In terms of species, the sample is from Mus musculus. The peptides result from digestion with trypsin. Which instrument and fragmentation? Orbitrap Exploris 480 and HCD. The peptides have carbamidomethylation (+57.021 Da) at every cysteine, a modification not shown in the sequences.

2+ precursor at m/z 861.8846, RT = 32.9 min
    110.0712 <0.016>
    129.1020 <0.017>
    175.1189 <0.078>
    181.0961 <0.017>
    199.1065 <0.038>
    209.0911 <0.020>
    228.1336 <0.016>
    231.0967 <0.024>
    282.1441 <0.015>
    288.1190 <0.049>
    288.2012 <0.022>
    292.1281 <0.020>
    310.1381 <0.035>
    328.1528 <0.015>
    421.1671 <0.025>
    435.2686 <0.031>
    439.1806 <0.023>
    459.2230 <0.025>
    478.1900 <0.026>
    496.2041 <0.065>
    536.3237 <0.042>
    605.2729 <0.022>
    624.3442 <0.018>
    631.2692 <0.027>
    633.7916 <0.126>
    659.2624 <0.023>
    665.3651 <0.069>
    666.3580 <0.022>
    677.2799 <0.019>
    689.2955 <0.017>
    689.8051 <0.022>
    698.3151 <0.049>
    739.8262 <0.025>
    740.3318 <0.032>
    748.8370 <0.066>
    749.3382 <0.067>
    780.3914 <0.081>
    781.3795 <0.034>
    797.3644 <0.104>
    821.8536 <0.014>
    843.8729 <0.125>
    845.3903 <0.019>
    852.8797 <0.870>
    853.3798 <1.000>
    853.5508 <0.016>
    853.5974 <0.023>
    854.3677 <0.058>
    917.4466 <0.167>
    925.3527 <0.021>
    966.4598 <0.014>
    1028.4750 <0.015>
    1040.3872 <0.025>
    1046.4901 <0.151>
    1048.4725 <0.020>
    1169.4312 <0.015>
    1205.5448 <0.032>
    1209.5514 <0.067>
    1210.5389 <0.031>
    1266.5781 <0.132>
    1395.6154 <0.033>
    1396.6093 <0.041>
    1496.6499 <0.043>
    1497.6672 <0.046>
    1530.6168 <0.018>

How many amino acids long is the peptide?
14 residues long.

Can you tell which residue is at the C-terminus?
Arginine (R)

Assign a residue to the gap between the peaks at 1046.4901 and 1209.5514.
Subtraction gives 163.0613, which matches the residue mass of tyrosine (Y) (163.0633).

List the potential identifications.
EPTEGYEHDETFLR, probability 99%

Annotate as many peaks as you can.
{"Imm-H": 110.0712, "y1": 175.1189, "a2": 199.1065, "b2-H2O": 209.0911, "TE internal": 231.0967, "TEG internal": 288.1190, "y2": 288.2012, "b3-H2O": 310.1381, "b3": 328.1528, "y3": 435.2686, "b4-H2O": 439.1806, "y7 2+": 459.2230, "b5-H2O": 496.2041, "y4": 536.3237, "y9 2+": 605.2729, "y10 2+": 633.7916, "b6-H2O": 659.2624, "y5": 665.3651, "b6": 677.2799, "y11-H2O 2+": 689.2955, "y11-NH3 2+": 689.8051, "y11 2+": 698.3151, "y12-H2O 2+": 739.8262, "y12-NH3 2+": 740.3318, "y12 2+": 748.8370, "y12 2+ isotope": 749.3382, "y6": 780.3914, "y13 2+": 797.3644, "p-H2O 2+": 852.8797, "p-NH3 2+": 853.3798, "y7": 917.4466, "b8-H2O": 925.3527, "y8-H2O": 1028.4750, "b9-H2O": 1040.3872, "y8": 1046.4901, "b10-H2O": 1169.4312, "y9": 1209.5514, "y10": 1266.5781, "y11": 1395.6154, "y11 isotope": 1396.6093, "y12": 1496.6499, "b13-H2O": 1530.6168}

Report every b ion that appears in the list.
b3 and b6.

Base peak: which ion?
m/z 853.3798 corresponds to p-NH3 2+, i.e. the whole peptide after loss of ammonia.

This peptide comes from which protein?
Multifunctional methyltransferase subunit TRM112-like protein (Trmt112, Q9DCG9), residues 69 to 82.

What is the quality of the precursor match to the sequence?
theoretical_mz=861.8839; error=+0.8 ppm.